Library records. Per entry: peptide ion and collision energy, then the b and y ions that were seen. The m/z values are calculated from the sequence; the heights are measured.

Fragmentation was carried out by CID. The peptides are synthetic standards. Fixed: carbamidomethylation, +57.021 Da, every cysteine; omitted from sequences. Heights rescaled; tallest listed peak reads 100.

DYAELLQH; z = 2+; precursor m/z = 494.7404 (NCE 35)
156.077 4 y1
279.098 54 b2
284.135 10 y2
350.135 25 b3
355.695 6 y6++
397.219 42 y3
437.227 3 y7++
479.177 35 b4
510.303 34 y4
592.261 24 b5
639.346 52 y5
705.345 16 b6
710.383 100 y6
833.404 3 b7

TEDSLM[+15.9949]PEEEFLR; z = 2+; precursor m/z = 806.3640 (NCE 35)
288.203 1 y2
346.124 2 b3
433.157 2 b4
435.271 3 y3
533.747 2 y8++
546.241 5 b5
564.314 6 y4
590.289 1 y9++
633.805 1 y10++
691.319 7 y11++
693.357 23 y5
755.840 1 y12++
790.329 2 b7
822.399 2 y6
919.452 100 y7
1048.414 3 b9
1066.487 30 y8
1177.457 2 b10
1179.571 4 y9
1266.604 4 y10
1381.630 4 y11
1437.609 3 b12

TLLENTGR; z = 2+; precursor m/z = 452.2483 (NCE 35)
175.119 2 y1
215.139 35 b2
232.140 3 y2
328.223 10 b3
333.188 10 y3
345.182 12 y6++
401.725 3 y7++
447.231 13 y4
457.266 2 b4
571.309 3 b5
576.274 28 y5
672.356 4 b6
689.358 100 y6

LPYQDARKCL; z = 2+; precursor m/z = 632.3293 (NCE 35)
211.144 2 b2
292.133 5 y2
374.207 2 b3
381.700 2 y6++
420.228 2 y3
445.729 2 y7++
486.767 4 b8++
502.266 3 b4
527.261 27 y8++
566.782 18 b9++
576.329 100 y4
617.293 7 b5
647.366 12 y5
762.393 12 y6
844.431 3 b7
890.451 10 y7
972.526 7 b8
1053.515 10 y8
1150.567 1 y9

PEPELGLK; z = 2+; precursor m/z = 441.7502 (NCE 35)
227.103 31 b2
328.703 3 y6++
430.302 4 y4
656.398 100 y6
736.388 1 b7
785.440 3 y7

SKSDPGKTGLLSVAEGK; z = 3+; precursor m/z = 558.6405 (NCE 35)
204.134 4 y2
216.134 5 b2
401.209 2 b8++
404.214 3 y4
418.193 31 b4
486.261 2 b10++
487.779 1 y10++
503.282 3 y5
542.803 6 b11++
572.267 1 b6
586.320 2 b12++
590.314 11 y6
628.864 100 y13++
635.854 2 b13++
671.372 1 b14++
686.378 5 y14++
700.362 3 b7
703.398 8 y7
729.894 39 y15++
735.894 11 b15++
764.404 1 b16++
816.483 1 y8
873.504 3 y9
974.552 3 y10